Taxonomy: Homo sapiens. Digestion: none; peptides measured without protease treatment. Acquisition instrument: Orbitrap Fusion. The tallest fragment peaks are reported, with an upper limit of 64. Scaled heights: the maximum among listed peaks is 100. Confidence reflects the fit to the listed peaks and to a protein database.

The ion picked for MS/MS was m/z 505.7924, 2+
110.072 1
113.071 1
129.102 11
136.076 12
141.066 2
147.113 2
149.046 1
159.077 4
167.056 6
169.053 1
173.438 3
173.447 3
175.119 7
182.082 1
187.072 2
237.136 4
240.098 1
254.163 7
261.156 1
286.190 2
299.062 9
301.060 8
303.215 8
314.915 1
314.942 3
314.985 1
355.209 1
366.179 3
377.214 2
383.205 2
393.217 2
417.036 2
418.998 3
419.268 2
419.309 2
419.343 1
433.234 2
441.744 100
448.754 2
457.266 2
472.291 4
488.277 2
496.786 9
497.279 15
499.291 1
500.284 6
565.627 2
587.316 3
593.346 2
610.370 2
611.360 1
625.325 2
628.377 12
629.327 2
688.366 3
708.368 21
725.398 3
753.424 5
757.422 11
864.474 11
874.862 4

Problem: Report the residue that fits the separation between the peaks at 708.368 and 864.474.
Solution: The gap comes to 156.106. The residue that fits is arginine (R), residue mass 156.101.

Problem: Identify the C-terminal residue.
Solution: That is lysine (K).

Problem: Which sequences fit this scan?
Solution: PREPIDRK - very strong

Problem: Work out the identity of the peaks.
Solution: 147.113: y1 | 303.215: y2 | 628.377: y5 | 757.422: y6 | 457.266: y7^2 | 254.163: b2 | 383.205: b3 | 593.346: b5 | 708.368: b6 | 864.474: b7 | 129.102: y1-18 | 286.190: y2-17 | 610.370: y5-18 | 611.360: y5-17 | 448.754: y7-17^2 | 237.136: b2-17 | 366.179: b3-17 | 355.209: a3 | 496.786: precursor-18^2 | 497.279: precursor-17^2

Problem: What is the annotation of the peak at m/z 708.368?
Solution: Peak m/z 708.368 -> b6: the first 6 residues (PREPID), charge 1+.

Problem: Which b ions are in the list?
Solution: b2, b3, b5, b6 and b7.

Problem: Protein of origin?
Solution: Peroxynitrite isomerase THAP4 (THAP4, Q8WY91), residues 252 to 259.

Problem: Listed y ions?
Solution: y1, y2, y5, y6 and y7.